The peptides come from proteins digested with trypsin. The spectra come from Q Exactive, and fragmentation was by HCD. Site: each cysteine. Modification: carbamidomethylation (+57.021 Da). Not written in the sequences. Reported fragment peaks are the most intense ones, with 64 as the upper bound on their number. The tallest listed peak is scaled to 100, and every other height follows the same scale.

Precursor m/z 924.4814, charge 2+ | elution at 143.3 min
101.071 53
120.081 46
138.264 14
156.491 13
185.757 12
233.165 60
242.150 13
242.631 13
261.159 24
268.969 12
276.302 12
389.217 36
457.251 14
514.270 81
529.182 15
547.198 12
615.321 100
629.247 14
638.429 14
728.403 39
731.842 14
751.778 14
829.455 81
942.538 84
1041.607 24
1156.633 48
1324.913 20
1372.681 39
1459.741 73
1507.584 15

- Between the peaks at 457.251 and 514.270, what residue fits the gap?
  The difference is 57.019, which corresponds to glycine (G), residue mass 57.021.

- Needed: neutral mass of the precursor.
  Result 1846.948 Da; calc: (m/z − 1.00728) × 2.

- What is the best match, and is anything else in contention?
  1) FLQSSEDVLTITGPQGR, probability 0.99

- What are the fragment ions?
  {"y6": 615.32, "y9": 942.54, "y8": 829.46, "y5": 514.27, "y14": 1459.74, "a2": 233.17, "imm Q": 101.07, "y11": 1156.63, "imm F": 120.08, "y7": 728.40, "b3": 389.22, "b2": 261.16, "y10": 1041.61, "y4": 457.25, "internal LQ": 242.15}

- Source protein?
  Eukaryotic translation initiation factor 3 subunit I (LOC112294554, A9SCC8), residues 132 to 148.

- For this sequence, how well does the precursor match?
  We calculate m/z 924.4785, so the error is +3.1 ppm.

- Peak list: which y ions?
  y4, y5, y6, y7, y8, y9, y10, y11 and y14.